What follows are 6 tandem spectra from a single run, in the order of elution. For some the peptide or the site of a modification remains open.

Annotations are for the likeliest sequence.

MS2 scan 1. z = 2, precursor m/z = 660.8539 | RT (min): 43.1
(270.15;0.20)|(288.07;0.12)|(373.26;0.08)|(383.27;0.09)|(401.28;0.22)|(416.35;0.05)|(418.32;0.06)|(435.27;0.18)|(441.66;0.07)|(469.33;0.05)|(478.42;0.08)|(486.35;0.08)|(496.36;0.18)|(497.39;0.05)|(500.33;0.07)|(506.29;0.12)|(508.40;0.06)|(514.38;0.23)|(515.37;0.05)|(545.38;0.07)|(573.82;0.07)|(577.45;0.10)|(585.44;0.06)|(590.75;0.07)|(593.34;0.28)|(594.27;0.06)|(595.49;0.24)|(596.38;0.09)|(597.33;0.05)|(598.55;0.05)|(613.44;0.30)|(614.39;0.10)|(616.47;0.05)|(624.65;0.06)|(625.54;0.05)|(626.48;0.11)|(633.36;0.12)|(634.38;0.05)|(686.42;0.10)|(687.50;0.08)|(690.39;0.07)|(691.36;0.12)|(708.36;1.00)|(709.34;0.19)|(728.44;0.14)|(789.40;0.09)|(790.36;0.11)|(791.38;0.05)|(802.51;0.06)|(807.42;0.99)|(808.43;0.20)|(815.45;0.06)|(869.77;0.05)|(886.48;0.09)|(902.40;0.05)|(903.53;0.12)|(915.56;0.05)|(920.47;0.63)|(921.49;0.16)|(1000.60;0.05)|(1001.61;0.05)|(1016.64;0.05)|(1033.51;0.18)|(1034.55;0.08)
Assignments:
270.15: b3-H2O
288.07: b3
373.26: a4
383.27: b4-H2O
401.28: b4
418.32: y4-NH3
435.27: y4
486.35: a5
496.36: b5-H2O
497.39: b5-H2O M+1
506.29: y5
514.38: b5
515.37: b5 M+1
573.82: y11++
585.44: a6
593.34: y6
594.27: y6 M+1
595.49: b6-H2O
596.38: b6-H2O M+1
613.44: b6
614.39: b6 M+1
690.39: y7-H2O
691.36: y7-NH3
708.36: y7
709.34: y7 M+1
728.44: b7
789.40: y8-H2O
790.36: y8-NH3
791.38: y8-NH3 M+1
807.42: y8
808.43: y8 M+1
815.45: b8
886.48: b9
902.40: y9-H2O
903.53: y9-NH3
920.47: y9
921.49: y9 M+1
1000.60: b10
1016.64: y10-NH3
1033.51: y10
1034.55: y10 M+1
Candidates:
#1 SSIILVDSANSSK - confident, 99%
Modified residues: none
Chemical formula: C55H97N15O22
Calculated mass: 1319.6933 Da

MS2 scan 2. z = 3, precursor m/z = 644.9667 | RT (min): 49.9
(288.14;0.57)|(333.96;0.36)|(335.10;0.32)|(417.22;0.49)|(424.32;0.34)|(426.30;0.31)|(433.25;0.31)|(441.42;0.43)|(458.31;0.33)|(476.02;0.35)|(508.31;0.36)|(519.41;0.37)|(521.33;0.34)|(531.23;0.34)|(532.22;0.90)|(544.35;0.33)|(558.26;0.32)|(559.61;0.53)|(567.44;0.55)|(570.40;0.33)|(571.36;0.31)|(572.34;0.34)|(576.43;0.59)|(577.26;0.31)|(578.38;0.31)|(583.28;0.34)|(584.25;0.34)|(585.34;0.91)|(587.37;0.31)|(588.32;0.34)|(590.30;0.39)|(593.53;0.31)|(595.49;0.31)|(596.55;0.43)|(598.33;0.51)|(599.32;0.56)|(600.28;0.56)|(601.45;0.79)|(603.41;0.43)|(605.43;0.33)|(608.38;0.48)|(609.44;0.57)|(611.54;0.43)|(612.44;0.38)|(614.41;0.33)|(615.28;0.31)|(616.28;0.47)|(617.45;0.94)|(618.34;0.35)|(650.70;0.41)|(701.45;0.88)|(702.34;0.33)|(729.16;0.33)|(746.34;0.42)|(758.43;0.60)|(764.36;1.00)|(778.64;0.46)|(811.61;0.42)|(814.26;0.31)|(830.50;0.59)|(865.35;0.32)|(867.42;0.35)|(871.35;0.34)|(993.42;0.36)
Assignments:
288.14: y2
417.22: y3
532.22: y4
585.34: b10++
701.45: b12++
764.36: y6
865.35: y7
Candidates:
#1 EKQVM(+15.99)MFSATMTDELR - possible, 55%
#2 EKQVMM(+15.99)FSATMTDELR - unlikely, 30%
The fragments leave the site open.

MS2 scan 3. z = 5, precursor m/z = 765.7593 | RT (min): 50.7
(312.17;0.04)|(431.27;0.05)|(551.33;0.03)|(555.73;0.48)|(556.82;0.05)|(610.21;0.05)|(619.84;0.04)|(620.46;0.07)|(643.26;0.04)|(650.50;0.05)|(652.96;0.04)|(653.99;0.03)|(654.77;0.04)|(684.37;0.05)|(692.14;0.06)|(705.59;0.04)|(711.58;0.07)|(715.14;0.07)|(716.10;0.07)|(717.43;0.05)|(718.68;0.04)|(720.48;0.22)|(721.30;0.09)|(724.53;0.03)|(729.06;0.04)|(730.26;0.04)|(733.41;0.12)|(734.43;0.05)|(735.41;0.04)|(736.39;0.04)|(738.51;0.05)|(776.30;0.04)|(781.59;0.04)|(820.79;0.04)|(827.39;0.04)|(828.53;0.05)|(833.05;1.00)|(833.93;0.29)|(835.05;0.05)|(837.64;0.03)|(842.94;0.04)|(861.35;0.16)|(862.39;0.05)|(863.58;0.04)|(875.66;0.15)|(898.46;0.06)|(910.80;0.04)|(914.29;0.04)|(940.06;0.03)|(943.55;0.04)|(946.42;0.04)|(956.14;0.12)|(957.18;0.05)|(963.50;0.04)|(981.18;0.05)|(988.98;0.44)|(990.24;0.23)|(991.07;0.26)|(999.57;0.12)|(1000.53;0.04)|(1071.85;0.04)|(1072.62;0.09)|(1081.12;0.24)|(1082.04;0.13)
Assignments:
312.17: y2
684.37: y6
720.48: y15++ or a7
833.05: y17++
861.35: b8
862.39: b8 M+1
875.66: y26+++
956.14: b19++
988.98: y30+++
999.57: b20++
1081.12: b21++
Candidates:
#1 DDHAPVLLPGADPHGYPASSYPQGPYGGAVGPEAGDHR - probable, 90%
Modified residues: none
Chemical formula: C169H242N48O55
Calculated mass: 3823.7615 Da

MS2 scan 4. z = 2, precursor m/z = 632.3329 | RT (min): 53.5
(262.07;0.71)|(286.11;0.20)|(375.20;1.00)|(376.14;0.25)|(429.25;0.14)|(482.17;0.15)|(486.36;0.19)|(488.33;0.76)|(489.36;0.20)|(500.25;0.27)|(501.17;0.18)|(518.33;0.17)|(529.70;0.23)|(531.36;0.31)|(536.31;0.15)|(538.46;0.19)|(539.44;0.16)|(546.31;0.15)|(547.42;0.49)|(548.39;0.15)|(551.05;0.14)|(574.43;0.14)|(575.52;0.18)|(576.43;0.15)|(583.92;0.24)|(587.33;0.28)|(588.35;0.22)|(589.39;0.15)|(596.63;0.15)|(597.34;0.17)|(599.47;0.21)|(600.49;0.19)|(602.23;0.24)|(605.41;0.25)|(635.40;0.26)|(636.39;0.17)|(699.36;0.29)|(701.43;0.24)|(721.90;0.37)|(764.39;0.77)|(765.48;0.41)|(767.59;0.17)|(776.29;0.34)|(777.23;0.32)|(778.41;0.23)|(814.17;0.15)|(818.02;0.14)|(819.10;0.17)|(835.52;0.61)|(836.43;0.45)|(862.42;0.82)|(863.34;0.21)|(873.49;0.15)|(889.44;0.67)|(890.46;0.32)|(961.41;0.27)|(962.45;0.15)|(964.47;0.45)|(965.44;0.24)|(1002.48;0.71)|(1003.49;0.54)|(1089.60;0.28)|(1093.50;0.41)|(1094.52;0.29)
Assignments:
262.07: y2
375.20: y3
376.14: y3 M+1
429.25: b4
482.17: b5-H2O
488.33: y4
489.36: y4 M+1
500.25: b5
547.42: y9++
635.40: y5
764.39: y6
765.48: y6 M+1
776.29: b7
835.52: y7
889.44: b8
890.46: b8 M+1
964.47: y8
965.44: y8 M+1
1002.48: b9
1003.49: b9 M+1
1089.60: b10
1093.50: y9
1094.52: y9 M+1
Candidates:
#1 AVEEAEFLLSR - confident, 99%
Modified residues: none
Chemical formula: C56H90N14O19
Calculated mass: 1262.6507 Da

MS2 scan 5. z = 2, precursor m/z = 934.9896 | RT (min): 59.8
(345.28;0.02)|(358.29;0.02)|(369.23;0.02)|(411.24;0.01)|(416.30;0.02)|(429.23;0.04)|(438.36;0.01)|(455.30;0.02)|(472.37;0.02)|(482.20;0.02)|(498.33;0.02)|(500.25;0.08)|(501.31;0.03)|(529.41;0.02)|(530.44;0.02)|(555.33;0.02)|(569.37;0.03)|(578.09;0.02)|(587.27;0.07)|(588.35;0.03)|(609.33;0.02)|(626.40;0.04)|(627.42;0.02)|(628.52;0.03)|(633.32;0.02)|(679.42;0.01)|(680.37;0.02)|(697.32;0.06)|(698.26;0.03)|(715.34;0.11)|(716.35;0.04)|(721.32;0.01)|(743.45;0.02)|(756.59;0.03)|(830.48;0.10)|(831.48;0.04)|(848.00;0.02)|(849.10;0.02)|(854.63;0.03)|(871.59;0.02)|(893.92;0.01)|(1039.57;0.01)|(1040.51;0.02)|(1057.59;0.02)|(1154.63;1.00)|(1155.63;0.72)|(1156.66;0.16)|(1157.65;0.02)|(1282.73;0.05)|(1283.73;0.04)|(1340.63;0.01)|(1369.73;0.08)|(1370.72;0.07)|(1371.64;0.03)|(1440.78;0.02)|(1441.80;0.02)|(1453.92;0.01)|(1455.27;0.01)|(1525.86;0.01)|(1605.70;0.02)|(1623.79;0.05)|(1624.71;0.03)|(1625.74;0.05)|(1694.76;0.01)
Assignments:
345.28: y3
358.29: b3
411.24: b4-H2O
416.30: y4
429.23: b4
500.25: b5
501.31: b5 M+1
587.27: b6
588.35: b6 M+1
628.52: y6
697.32: b7-H2O
715.34: b7
716.35: b7 M+1
743.45: y7
756.59: y15++
830.48: y8
831.48: y8 M+1
1154.63: y11
1155.63: y11 M+1
1282.73: y12
1283.73: y12 M+1
1340.63: b13
1369.73: y13
1370.72: y13 M+1
1440.78: y14
1441.80: y14 M+1
1605.70: b16-H2O
Candidates:
#1 DLEAASQPQVSDVLAVAR - confident, 99%
Modified residues: none
Chemical formula: C79H133N23O29
Calculated mass: 1867.9640 Da

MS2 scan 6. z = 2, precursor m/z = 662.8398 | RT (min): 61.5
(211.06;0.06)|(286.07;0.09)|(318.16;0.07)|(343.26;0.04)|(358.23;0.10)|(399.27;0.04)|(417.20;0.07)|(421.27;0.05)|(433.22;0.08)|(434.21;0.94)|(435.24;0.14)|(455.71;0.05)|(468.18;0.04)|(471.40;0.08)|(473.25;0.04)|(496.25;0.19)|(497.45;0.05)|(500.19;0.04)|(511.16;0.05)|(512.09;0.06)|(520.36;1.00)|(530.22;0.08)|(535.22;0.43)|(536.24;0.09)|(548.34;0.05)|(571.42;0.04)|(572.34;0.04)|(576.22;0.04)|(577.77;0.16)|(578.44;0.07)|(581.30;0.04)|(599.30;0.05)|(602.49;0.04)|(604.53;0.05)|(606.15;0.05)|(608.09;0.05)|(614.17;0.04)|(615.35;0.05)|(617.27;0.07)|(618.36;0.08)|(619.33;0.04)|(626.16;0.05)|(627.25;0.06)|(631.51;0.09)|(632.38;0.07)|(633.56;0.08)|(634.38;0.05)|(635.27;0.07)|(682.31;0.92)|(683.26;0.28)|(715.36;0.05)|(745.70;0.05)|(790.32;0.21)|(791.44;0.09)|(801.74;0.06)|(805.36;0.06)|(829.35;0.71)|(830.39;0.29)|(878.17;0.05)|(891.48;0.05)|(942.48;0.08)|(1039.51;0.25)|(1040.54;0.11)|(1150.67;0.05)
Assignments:
286.07: b3
417.20: y3-NH3
434.21: y3
435.24: y3 M+1
496.25: b5
497.45: b5 M+1
520.36: y8++
535.22: y4
536.24: y4 M+1
577.77: y9++
615.35: a6
682.31: y5
683.26: y5 M+1
790.32: b7
791.44: b7 M+1
829.35: y6
830.39: y6 M+1
891.48: b8
942.48: y7
1039.51: y8
1040.54: y8 M+1
1150.67: b10
Candidates:
#1 LGDPLFFTC(+57.02)VR - confident, 99%
Modified residues: carbamidomethylation on C9
Chemical formula: C61H93N15O16S
Calculated mass: 1323.6645 Da

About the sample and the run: Sample source (organism): Trypanosoma cruzi Dm28c. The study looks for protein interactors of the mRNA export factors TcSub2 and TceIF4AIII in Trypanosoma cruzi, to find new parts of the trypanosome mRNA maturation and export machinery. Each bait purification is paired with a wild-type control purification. Experimental condition: strain: Dm28c; treatment: pull-down bait TcSub2. Proteolysis: trypsin. Acquisition was done on LTQ Orbitrap XL ETD. Fragment m/z values are accurate only to about 0.5.